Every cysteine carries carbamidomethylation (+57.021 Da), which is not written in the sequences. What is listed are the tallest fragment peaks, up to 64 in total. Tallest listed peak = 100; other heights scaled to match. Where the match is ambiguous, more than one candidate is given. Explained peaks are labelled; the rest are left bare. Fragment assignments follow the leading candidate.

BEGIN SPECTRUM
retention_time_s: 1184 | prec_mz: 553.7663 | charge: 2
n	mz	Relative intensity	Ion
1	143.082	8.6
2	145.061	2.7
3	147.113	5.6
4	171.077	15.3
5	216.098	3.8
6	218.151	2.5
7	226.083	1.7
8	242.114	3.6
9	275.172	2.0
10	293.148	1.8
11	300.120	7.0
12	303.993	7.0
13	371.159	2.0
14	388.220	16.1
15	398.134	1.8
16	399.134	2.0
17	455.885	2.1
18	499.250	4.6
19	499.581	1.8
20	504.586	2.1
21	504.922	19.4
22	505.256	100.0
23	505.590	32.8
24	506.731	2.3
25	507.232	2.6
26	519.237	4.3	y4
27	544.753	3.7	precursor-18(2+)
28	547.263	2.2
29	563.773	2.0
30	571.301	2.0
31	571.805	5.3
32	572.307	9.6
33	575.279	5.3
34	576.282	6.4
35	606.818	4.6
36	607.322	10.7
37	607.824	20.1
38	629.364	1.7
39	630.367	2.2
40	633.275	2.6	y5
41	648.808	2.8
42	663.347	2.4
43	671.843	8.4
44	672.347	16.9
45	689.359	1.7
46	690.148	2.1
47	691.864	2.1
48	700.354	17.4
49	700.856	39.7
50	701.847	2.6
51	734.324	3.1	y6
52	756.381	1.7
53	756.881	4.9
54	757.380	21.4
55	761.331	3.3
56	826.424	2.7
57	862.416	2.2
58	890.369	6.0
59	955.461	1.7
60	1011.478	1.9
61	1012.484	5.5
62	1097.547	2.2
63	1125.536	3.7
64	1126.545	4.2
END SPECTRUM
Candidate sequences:
#1 LGTTTNPCSR (90%)
Mods: only the fixed ones | Bonds covered: 3 of 9 | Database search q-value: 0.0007 | Protein's organism: Bos taurus | Order not shown by the fragments: L1-T4, P7-R10

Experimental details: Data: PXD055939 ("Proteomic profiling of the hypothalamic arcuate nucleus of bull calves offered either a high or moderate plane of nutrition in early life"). The specimen is from Bos taurus. Tissue homogenised with beads, protein extracted and digested with the PreOmics iST kit; peptides in 3% acetonitrile/0.1% formic acid analysed by label-free nanoLC-MS/MS on an M-Class UPLC coupled to a Q Exactive HF-X; MaxQuant/Andromeda search. Experimental condition: material: hypothalamic arcuate nucleus. Digestion enzyme: trypsin. The peptide ions were fragmented by HCD.